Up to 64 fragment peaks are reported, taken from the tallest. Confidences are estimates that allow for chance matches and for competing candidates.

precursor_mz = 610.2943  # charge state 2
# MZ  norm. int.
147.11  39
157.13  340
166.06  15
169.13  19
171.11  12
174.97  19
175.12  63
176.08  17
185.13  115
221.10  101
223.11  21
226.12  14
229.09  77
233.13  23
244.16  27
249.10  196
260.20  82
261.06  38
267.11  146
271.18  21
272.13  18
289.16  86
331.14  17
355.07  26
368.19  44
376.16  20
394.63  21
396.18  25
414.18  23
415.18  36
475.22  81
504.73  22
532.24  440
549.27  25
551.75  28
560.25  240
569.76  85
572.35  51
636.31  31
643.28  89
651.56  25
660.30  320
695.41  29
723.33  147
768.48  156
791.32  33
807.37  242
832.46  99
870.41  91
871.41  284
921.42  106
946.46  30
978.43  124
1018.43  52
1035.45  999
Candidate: AIGGNFQGGENR
Posterior probability: 0.99
Modified residues: none
Molecular formula: C50H78N18O18
Calculated monoisotopic mass: 1218.5741 Da
Precursor mass error: -0.1 ppm
Explained intensity: 58%
Backbone bonds with an ion: 9 of 11
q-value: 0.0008
Neutral mass: 1218.574 Da
Residues the ladder does not order: A1-I2, G9-E10
Peak annotations:
175.12,y1
289.16,y2
475.22,y4
532.24,y5
660.30,y6
807.37,y7
921.42,y8
978.43,y9
1035.45,y10
185.13,b2
272.13,y2-17
643.28,y6-17
1018.43,y10-17
396.18,b5-17
157.13,a2
171.11,internal IG
229.09,internal GGN
376.16,internal GGNF

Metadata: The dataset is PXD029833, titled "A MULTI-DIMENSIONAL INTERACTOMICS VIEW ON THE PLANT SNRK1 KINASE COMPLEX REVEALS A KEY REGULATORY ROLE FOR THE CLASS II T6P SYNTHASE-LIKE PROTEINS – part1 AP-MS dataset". The sample was taken from Arabidopsis thaliana. GSrhino tag affinity purification on IgG magnetic beads from total protein extracts (some with DSP cross-linking or digitonin, or TAP), on-bead or in-solution Trypsin/Lys-C digestion, label-free LC-MS/MS on LTQ Orbitrap Velos or Q Exactive. Protease used: trypsin.